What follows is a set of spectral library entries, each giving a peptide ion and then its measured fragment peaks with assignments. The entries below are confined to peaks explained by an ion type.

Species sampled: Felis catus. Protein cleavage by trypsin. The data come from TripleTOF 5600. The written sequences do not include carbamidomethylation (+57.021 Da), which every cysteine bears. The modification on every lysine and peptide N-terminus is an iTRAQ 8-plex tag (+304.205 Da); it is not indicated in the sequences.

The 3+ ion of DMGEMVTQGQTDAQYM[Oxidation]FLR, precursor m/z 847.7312
```
136.074;16.6 immonium Y,
175.117;40.3 y1,
435.280;13.6 y3,
551.275;23.0 b2,
608.301;30.4 b3,
681.371;17.7 y5-CH4SO,
737.342;100.0 b4,
745.376;17.7 y5,
868.381;85.0 b5,
944.471;17.5 y7,
967.434;14.6 y16++,
967.460;28.2 b6,
1050.490;21.9 b7-H2O,
1059.478;18.7 y8,
1068.499;20.4 b7,
1096.544;19.9 y9-CH4SO,
1160.554;15.6 y9
```
Reliability: firm

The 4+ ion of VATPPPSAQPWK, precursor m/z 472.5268
```
376.292;16.7 a1,
404.278;100.0 b1,
451.320;92.1 y1,
475.316;55.5 b2,
558.347;41.8 b3-H2O,
576.370;54.9 b3,
637.388;43.5 y2,
734.446;45.7 y3,
1214.682;22.9 y8
```
Reliability: firm

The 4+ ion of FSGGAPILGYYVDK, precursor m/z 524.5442
```
136.076;100.0 immonium Y,
305.209;15.8 intact tag,
424.288;7.7 a1,
451.312;29.2 y1,
452.275;45.2 b1,
521.298;6.9 b2-H2O,
539.311;6.6 b2,
566.345;46.5 y2,
596.326;8.7 b3,
625.354;6.9 a4,
635.353;4.2 b4-H2O,
653.354;51.0 b4,
665.401;8.9 y3,
696.391;13.6 a5,
706.385;6.3 b5-H2O,
724.392;72.8 b5,
821.437;5.5 b6,
934.521;18.4 b7,
1104.641;8.7 b9
```
Reliability: firm

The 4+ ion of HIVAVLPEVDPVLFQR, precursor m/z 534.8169
```
175.119;23.3 y1,
199.109;30.2 int. PE-CO,
221.638;22.5 b1++,
227.104;37.8 int. PE,
303.178;10.7 y2,
326.172;9.2 int. PEV,
414.280;16.5 a1,
433.222;11.8 y3-NH3,
441.199;18.2 int. PEVD,
442.269;100.0 b1,
450.253;13.3 y3,
527.360;10.7 a2,
555.355;34.9 b2,
563.340;68.6 y4,
654.421;47.6 b3,
662.396;25.8 y5,
725.464;80.8 b4,
759.446;69.3 y6,
824.534;23.3 b5,
874.487;10.7 y7,
937.631;10.8 b6
```
Reliability: firm